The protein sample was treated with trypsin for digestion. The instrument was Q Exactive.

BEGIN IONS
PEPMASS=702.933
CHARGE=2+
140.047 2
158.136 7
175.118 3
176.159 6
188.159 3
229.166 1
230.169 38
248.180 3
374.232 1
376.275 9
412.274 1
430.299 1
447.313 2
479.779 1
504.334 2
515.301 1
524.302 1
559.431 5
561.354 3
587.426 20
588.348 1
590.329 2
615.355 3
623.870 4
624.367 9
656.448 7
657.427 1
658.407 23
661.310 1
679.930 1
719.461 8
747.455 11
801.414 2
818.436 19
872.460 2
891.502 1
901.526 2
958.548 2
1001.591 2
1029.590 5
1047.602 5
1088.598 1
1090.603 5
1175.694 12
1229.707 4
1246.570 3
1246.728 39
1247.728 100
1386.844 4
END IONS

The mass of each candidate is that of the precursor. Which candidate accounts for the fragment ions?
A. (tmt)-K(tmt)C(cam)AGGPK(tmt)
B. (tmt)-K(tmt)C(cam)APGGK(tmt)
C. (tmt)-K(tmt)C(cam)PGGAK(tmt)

Answer: C, (tmt)-K(tmt)C(cam)PGGAK(tmt). Matched fragment ions of the b and y series: 7 for A, 7 for B and 13 for C.

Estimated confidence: 99%
Interpreted peaks:
y1 376.275
y2 447.313
y3 504.334
y4 561.354
y5 658.407
y6 818.436
b1 587.426
b2 747.455
b4 901.526
b5 958.548
b5^2 479.779
b6 1029.590
b6^2 515.301
y6-NH3 801.414
a1 559.431
a2 719.461
a6 1001.591
intact tag 230.169